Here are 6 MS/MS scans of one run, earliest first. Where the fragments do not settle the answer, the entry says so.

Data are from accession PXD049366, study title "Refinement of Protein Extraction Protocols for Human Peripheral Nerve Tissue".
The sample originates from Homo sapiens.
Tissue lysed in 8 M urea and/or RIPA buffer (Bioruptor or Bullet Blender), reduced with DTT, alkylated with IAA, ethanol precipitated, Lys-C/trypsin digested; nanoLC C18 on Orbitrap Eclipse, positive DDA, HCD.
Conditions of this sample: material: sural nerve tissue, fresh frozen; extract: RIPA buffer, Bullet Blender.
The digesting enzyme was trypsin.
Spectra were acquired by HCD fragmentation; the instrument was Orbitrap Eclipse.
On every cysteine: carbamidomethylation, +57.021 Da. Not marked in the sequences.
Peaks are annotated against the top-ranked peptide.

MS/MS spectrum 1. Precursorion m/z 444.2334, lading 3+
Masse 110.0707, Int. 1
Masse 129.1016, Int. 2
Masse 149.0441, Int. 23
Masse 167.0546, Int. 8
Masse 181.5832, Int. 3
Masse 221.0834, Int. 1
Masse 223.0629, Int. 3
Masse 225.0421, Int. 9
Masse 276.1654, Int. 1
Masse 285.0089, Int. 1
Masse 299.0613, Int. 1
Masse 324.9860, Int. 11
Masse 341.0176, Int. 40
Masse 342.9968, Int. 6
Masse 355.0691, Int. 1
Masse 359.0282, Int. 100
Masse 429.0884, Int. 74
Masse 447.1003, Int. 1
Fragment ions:
276.1654	y2
110.0707	Imm-H
Putative peptide: RHVPYSVSETR (60%)

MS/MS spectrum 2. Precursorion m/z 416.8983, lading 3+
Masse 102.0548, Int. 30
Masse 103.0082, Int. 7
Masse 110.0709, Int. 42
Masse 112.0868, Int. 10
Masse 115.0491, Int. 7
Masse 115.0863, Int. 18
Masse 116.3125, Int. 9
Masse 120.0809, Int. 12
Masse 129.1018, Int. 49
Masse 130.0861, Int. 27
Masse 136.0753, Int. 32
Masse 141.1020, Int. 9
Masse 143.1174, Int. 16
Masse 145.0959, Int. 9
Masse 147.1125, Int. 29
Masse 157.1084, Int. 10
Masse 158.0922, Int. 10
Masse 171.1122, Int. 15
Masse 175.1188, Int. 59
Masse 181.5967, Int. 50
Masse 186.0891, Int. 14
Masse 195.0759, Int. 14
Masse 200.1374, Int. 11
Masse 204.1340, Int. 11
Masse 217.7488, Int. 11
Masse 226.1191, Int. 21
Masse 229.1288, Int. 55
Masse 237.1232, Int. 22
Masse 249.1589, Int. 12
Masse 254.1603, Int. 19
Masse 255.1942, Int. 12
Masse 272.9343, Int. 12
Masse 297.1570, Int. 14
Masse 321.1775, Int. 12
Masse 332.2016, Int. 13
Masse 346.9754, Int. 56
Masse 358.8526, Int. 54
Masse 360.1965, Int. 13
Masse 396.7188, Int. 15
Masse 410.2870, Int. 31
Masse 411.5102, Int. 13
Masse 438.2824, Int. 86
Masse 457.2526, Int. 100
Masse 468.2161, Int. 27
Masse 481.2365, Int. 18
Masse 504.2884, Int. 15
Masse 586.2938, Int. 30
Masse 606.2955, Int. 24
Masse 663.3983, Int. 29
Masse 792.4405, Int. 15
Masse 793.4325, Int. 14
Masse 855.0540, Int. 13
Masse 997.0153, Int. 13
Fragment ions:
175.1188	y1
360.1965	y3
457.2526	y4
229.1288	y4++
586.2938	y5
254.1603	b2
438.2824	b4
663.3983	b6
332.2016	b6++
792.4405	b7
396.7188	b7++
157.1084	y1-H2O
158.0922	y1-NH3
410.2870	a4
297.1570	internal APQ
102.0548	Imm-E
112.0868	Imm-R-NH3
Putative peptide: RPLAPQEPANR (99%)
Calculated monoisotopic mass: 1247.6735 Da
Bonds covered: 6 of 10
Taxon: Homo sapiens
Residues the ladder does not order: R1-P2, L3-A4, P5-Q6, A9-N10

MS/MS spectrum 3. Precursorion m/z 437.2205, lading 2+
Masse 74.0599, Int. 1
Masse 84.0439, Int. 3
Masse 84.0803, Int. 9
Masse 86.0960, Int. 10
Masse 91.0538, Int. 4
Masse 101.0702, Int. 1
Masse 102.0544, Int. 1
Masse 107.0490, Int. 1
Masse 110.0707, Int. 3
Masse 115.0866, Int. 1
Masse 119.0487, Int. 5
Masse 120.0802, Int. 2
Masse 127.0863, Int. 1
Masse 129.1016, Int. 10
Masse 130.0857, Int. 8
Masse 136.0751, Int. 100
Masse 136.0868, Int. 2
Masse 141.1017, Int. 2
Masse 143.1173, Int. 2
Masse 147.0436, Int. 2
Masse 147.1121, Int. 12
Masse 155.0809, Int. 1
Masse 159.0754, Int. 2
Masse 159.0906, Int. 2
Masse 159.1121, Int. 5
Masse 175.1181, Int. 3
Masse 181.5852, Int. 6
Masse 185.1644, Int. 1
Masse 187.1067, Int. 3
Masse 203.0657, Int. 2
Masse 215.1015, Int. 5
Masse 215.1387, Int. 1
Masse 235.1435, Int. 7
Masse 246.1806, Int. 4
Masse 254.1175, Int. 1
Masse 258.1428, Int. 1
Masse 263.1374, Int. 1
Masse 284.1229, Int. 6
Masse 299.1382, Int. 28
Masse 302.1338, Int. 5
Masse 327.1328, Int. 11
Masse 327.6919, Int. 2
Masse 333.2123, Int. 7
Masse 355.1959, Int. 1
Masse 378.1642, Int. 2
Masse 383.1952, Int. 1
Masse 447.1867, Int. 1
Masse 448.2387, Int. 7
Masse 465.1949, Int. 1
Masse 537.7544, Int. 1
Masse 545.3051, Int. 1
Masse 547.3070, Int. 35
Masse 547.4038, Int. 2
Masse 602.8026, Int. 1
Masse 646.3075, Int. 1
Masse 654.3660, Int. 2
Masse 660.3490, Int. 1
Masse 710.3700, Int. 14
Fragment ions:
147.1121	y1
246.1806	y2
333.2123	y3
448.2387	y4
547.3070	y5
710.3700	y6
327.1328	b2
129.1016	y1-H2O
130.0857	y1-NH3
299.1382	a2
159.1121	internal SV-CO
187.1067	internal SV
203.0657	internal DS
215.1015	internal VD
235.1435	internal YV-CO
263.1374	internal YV
284.1229	internal VDS-H2O
302.1338	internal VDS
378.1642	internal YVD
465.1949	internal YVDS
84.0803	Imm-K-NH3
136.0751	Imm-Y
Putative peptide: YYVDSVK (99%)
Calculated monoisotopic mass: 872.4280 Da
Bonds covered: 6 of 6
Taxon: Homo sapiens
Residues the ladder does not order: none

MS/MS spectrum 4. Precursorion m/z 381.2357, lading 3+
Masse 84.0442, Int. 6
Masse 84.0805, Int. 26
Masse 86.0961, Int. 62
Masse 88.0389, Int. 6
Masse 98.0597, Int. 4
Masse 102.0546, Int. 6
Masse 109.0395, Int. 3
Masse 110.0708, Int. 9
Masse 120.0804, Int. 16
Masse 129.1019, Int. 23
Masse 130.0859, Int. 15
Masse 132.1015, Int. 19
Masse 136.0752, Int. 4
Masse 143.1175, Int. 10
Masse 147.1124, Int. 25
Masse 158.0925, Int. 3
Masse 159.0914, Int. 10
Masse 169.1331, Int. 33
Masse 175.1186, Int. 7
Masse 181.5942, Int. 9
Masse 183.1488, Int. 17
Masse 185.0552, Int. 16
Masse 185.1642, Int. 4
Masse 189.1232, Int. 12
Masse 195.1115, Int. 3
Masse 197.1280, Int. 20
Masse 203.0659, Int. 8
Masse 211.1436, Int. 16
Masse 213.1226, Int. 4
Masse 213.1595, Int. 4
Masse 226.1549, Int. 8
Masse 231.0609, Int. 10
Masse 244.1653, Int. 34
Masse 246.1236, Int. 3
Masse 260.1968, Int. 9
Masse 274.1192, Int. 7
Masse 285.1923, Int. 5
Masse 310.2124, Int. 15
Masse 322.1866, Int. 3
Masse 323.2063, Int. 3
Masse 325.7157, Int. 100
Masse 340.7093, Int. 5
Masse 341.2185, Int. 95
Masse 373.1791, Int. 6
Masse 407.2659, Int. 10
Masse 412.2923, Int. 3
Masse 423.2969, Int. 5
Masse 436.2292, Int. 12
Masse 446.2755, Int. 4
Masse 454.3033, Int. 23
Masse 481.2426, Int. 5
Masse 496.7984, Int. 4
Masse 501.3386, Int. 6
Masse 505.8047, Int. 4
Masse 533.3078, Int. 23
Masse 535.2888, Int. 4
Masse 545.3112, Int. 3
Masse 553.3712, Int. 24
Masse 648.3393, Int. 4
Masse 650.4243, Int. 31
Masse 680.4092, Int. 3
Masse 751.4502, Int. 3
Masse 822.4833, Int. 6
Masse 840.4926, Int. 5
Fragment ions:
132.1015	y1
189.1232	y2
412.2923	b4
840.4926	b9
505.8047	b11++
680.4092	b7-H2O
340.7093	b7-H2O++
751.4502	b8-H2O
822.4833	b9-H2O
496.7984	b11-H2O++
84.0442	Imm-Q-NH3
84.0805	Imm-K-NH3
86.0961	Imm-L/I
Putative peptide: KLVAASQAALGL (90%)
Calculated monoisotopic mass: 1140.6867 Da
Bonds covered: 4 of 11
Taxon: Homo sapiens
Residues the ladder does not order: K1-A4, A5-A9

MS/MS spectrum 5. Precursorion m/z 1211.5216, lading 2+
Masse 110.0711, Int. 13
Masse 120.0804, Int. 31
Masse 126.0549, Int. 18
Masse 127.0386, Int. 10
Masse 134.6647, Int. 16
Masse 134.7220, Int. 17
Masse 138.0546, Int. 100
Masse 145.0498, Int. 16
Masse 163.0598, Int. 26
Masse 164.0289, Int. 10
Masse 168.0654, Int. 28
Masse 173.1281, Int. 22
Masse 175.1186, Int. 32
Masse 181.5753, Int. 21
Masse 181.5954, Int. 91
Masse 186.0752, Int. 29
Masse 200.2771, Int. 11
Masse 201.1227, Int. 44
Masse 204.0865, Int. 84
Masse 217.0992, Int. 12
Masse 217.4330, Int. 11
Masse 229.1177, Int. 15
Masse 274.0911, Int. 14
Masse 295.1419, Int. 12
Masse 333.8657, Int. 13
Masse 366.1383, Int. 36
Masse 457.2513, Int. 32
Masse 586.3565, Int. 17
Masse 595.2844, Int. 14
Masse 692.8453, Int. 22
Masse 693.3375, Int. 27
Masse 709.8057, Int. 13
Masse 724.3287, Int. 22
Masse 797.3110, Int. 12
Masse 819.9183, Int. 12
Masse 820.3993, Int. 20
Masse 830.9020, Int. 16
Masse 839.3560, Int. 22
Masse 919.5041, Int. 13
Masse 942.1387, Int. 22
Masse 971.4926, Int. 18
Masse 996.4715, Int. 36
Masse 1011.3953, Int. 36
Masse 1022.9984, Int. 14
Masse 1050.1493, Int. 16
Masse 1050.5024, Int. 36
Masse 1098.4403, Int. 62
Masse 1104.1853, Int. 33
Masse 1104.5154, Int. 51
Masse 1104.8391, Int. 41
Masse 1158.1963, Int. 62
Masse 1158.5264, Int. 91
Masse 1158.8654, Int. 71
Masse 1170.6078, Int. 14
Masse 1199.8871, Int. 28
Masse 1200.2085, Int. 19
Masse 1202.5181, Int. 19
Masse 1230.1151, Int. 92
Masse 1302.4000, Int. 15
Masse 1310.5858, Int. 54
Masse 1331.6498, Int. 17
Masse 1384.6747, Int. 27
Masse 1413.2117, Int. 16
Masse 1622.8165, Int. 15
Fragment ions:
175.1186	y1
595.2844	y4
724.3287	y5
839.3560	y6
1011.3953	y8
1098.4403	y9
1310.5858	y11
229.1177	b2
797.3110	b7
201.1227	a2
1202.5181	p-H2O++
120.0804	Imm-F
Putative peptide: EVFSSCSSEVVLSGDDEEYQR (90%)
Calculated monoisotopic mass: 2421.0278 Da
Bonds covered: 9 of 20
Taxon: Homo sapiens
Residues the ladder does not order: E1-V2, F3-S7, S8-V10, V11-L12, G14-D15, E18-Q20

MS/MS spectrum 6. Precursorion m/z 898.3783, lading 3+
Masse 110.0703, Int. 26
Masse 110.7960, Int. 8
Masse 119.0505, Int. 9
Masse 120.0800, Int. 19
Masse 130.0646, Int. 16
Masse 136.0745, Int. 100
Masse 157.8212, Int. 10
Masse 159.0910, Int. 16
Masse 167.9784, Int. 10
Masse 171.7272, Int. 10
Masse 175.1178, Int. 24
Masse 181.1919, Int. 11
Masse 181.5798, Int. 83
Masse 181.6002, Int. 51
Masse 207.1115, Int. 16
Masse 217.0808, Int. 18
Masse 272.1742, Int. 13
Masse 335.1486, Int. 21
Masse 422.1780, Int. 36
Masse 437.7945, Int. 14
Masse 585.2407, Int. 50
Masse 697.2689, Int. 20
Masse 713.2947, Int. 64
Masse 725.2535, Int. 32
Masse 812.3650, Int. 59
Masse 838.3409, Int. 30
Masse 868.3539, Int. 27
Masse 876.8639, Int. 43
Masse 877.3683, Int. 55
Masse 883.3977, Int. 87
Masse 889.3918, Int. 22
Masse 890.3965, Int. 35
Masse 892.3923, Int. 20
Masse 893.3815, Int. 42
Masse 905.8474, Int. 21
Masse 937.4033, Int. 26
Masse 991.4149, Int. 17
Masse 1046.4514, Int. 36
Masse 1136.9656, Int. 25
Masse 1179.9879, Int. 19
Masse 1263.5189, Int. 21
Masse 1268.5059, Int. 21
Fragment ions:
175.1178	y1
335.1486	y2
422.1780	y3
585.2407	y4
713.2947	y5
812.3650	y6
883.3977	y7
1046.4514	y8
725.2535	b6
838.3409	b7
937.4033	b8
1268.5059	b11
905.8474	b15++
1179.9879	b20++
217.0808	internal DT
110.0703	Imm-H
136.0745	Imm-Y
159.0910	Imm-W
Putative peptide: GNDDHWIVDTDYDTYAVQYSCR (99%)
Calculated monoisotopic mass: 2692.1136 Da
Bonds covered: 12 of 21
Taxon: Homo sapiens
Residues the ladder does not order: G1-W6, D9-D11, Y12-T14